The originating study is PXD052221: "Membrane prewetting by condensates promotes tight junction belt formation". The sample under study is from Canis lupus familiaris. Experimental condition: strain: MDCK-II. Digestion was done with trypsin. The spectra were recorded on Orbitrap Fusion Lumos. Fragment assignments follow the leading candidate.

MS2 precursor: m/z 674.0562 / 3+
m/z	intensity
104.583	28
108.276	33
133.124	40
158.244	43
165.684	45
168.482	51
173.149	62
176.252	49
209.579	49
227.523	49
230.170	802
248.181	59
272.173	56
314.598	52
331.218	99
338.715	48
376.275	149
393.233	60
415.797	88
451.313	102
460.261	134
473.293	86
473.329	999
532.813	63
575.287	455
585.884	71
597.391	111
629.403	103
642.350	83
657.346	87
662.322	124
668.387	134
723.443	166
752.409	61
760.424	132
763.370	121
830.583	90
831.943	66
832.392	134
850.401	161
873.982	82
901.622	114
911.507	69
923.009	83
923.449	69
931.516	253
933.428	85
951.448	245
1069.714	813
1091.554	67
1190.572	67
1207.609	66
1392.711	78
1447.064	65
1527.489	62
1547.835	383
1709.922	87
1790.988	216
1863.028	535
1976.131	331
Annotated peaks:
376.275,y1
473.329,y2
830.583,y3
415.797,y3++
901.622,y4
451.313,y4++
1069.714,y6
585.884,y7++
629.403,y8++
723.443,y10++
331.218,b1
460.261,b2
575.287,b3
662.322,b4
763.370,b5
850.401,b6
951.448,b7
1190.572,b10
1547.835,b11
832.392,b6-H2O
933.428,b7-H2O
923.449,a7
668.387,parent-NH3+++
597.391,int. PAAK(+229.16)
230.170,intact tag
Match: (+229.16)-TEN(+0.98)STSTPAAK(+229.16)PK(+229.16), probability 0.99
Mods: a TMT 6/10/11-plex tag on the N-terminus, deamidation on N3, a TMT 6/10/11-plex tag on K11 and a TMT 6/10/11-plex tag on K13
Theoretical neutral mass: 2019.1457 Da
Share of listed intensity explained: 64%
Cleavages seen: 11 of 12
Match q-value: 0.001
Protein: Histone H1.0 (H1-0, A0A8C0QLP7)
Species: Canis lupus
Neutral mass: 2019.147 Da
Residues whose order the peaks leave open: P8-A9